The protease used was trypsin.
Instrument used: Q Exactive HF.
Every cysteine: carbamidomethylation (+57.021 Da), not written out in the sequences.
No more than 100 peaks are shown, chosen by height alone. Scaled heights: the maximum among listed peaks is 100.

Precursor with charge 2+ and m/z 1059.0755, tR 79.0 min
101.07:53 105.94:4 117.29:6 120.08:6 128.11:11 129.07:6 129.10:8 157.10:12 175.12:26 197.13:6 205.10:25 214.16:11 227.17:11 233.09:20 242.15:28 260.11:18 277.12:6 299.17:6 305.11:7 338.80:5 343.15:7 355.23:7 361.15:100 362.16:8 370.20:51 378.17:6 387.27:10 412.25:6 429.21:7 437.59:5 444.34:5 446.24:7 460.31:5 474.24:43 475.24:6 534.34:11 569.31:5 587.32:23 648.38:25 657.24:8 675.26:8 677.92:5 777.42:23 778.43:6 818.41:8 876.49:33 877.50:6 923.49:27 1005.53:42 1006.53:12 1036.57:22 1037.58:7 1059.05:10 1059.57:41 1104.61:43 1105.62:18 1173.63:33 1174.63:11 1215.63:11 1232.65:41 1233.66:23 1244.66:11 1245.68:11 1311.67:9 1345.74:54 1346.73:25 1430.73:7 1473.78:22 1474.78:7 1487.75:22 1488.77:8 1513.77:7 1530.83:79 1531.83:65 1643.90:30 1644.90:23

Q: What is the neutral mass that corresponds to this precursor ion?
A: 2116.136 Da; that is (m/z − 1.00728) times 2.

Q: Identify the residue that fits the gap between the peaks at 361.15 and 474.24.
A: The peaks are 113.09 apart, matching leucine or isoleucine (L/I) with residue mass 113.08.

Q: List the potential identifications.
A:
1. TMQLLGQLQVEVENFVLR	0.99

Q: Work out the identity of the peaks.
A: {"175.12": "y_1", "387.27": "y_3", "534.34": "y_4", "648.38": "y_5", "777.42": "y_6", "876.49": "y_7", "1005.53": "y_8", "1104.61": "y_9", "1232.65": "y_10", "1345.74": "y_11", "1473.78": "y_12", "1530.83": "y_13", "1643.90": "y_14", "233.09": "b_2", "361.15": "b_3", "474.24": "b_4", "587.32": "b_5", "1215.63": "y_10-NH3", "1513.77": "y_13-NH3", "343.15": "b_3-H2O", "569.31": "b_5-H2O", "205.10": "a_2", "446.24": "a_4", "214.16": "int QL-CO", "227.17": "int LL", "242.15": "int QL", "260.11": "int MQ", "299.17": "int LGQ", "355.23": "int QLL", "412.25": "int QLLG", "101.07": "imm Q", "120.08": "imm F", "362.16": "b_3 isotope", "475.24": "b_4 isotope", "778.43": "y_6 isotope", "877.50": "y_7 isotope", "1006.53": "y_8 isotope", "1105.62": "y_9 isotope", "1233.66": "y_10 isotope", "1474.78": "y_12 isotope", "1531.83": "y_13 isotope", "1644.90": "y_14 isotope"}

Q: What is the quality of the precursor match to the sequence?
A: Calculated m/z: 1059.0748; error: +0.7 ppm.

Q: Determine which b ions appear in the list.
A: b2, b3, b4 and b5.